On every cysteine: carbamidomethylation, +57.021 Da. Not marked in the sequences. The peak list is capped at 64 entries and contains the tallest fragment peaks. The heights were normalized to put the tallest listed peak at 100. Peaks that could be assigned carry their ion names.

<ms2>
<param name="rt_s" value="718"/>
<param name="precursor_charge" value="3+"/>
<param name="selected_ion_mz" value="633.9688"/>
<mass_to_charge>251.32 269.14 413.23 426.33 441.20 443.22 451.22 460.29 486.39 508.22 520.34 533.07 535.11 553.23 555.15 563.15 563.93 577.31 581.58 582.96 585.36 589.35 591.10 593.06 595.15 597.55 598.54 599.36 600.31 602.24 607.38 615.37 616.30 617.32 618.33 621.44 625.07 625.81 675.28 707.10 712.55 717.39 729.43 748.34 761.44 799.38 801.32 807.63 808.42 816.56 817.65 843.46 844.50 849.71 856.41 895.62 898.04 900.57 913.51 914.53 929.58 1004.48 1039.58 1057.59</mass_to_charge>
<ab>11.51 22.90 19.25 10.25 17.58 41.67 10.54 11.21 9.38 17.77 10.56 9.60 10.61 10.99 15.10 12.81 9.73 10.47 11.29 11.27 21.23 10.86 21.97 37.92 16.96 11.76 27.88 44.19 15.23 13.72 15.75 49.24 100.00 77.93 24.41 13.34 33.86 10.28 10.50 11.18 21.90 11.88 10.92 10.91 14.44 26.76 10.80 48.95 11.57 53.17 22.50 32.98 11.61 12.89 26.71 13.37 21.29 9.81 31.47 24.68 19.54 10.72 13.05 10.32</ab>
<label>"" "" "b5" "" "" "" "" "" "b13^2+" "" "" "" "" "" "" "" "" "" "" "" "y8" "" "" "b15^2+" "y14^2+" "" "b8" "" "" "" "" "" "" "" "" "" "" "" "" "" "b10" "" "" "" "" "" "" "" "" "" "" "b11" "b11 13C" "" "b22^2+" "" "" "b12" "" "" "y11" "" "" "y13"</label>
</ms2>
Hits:
  AAAQAGAGGGMGARGMGGGAGPLG (confidence 0.99)
PTMs: none | Molecular formula: C75H126N28O26S2 | Monoisotopic mass: 1898.8839 Da | Error: +0.3 ppm | Intensity explained: 20%

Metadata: The specimen is from Chlamydomonas reinhardtii. The sample: material: cells; extract: FLAG co-immunoprecipitate of CrCO–Venus–3xFLAG, in-gel digest. Proteolytic enzyme: trypsin. Acquisition details: instrument LTQ Orbitrap, fragmentation CID. Fragment m/z values are accurate only to about 0.5.